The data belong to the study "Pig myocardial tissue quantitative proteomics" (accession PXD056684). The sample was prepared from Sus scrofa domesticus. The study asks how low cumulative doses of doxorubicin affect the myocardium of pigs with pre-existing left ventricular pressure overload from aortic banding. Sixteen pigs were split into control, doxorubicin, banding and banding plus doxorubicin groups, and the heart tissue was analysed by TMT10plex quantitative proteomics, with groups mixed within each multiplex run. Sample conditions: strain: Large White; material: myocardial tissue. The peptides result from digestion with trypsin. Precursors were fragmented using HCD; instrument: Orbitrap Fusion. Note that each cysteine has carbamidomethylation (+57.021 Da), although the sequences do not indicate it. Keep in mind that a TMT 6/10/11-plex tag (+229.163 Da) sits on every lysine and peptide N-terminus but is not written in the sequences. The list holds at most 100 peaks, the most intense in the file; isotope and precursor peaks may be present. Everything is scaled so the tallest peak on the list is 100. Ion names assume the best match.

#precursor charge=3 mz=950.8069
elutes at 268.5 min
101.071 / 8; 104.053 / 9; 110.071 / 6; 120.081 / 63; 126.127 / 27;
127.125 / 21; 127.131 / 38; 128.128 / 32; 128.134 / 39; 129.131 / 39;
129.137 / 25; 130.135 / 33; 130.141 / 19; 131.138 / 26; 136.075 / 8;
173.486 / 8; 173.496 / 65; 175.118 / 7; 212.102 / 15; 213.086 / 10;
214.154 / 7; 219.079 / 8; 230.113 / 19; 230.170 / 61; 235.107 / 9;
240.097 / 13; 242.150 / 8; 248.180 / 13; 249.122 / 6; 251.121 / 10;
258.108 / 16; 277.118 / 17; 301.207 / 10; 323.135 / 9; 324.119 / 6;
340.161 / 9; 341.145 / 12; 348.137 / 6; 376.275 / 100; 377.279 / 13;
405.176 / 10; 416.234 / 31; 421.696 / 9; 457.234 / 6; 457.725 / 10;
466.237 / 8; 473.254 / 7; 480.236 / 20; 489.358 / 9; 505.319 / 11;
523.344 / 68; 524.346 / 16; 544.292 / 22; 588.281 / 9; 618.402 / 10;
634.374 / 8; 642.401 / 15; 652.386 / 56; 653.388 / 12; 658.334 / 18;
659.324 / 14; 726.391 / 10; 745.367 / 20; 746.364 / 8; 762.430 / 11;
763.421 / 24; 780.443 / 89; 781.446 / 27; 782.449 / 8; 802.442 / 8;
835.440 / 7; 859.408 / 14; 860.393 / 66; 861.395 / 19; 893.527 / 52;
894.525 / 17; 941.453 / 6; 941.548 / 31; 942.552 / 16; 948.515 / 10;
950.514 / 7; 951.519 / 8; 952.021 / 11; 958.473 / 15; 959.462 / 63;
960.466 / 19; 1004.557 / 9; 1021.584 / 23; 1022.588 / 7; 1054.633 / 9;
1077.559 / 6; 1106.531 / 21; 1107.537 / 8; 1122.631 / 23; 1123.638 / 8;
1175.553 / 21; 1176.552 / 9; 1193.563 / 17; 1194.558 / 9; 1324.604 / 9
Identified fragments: 101.071 -> Imm-Q | 104.053 -> Imm-M | 120.081 -> Imm-F | 126.127 -> reporter | 127.125 -> reporter | 127.131 -> reporter | 128.128 -> reporter | 128.134 -> reporter | 129.131 -> reporter | 129.137 -> reporter | 130.135 -> reporter | 130.141 -> reporter | 131.138 -> reporter | 212.102 -> int(QT-18) | 214.154 -> int(QI-28) | 219.079 -> int(SM) | 230.113 -> int(QT) | 230.170 -> cleaved tag | 235.107 -> int(FS) | 240.097 -> int(EQ-18) | 242.150 -> int(QI) | 249.122 -> int(FE-28) | 258.108 -> int(EQ) | 277.118 -> int(FE) | 301.207 -> b1 | 376.275 -> y1 | 377.279 -> y1 13C | 405.176 -> int(FEQ) | 416.234 -> b2 | 473.254 -> b3 | 523.344 -> y2 | 524.346 -> y2 13C | 544.292 -> b4 | 634.374 -> y3-18 | 652.386 -> y3 | 653.388 -> y3 13C | 658.334 -> b5 | 745.367 -> b6 | 746.364 -> b6 13C | 762.430 -> y4-18 | 763.421 -> y4-17 | 780.443 -> y4 | 781.446 -> y4 13C | 782.449 -> y4 13C2 | 860.393 -> b7 | 861.395 -> b7 13C | 893.527 -> y5 | 894.525 -> y5 13C | 941.453 -> b8-18 | 959.462 -> b8 | 960.466 -> b8 13C | 1004.557 -> y6-17 | 1021.584 -> y6 | 1022.588 -> y6 13C | 1106.531 -> b9 | 1107.537 -> b9 13C | 1122.631 -> y7 | 1123.638 -> y7 13C | 1175.553 -> b10-18 | 1176.552 -> b10-18 13C | 1193.563 -> b10 | 1194.558 -> b10 13C | 1324.604 -> b11
Best hit: ADGANSN[Deamidated]VFSMFEQTQIQEFK, 98%
Monoisotopic mass: 2849.3948 Da
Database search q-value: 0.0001
Source protein: MYL2 (MYL2, Q8MHY0)
Position in protein: 10-30
Precursor neutral mass: 2849.399 Da
Order taken from the database: F12-Q14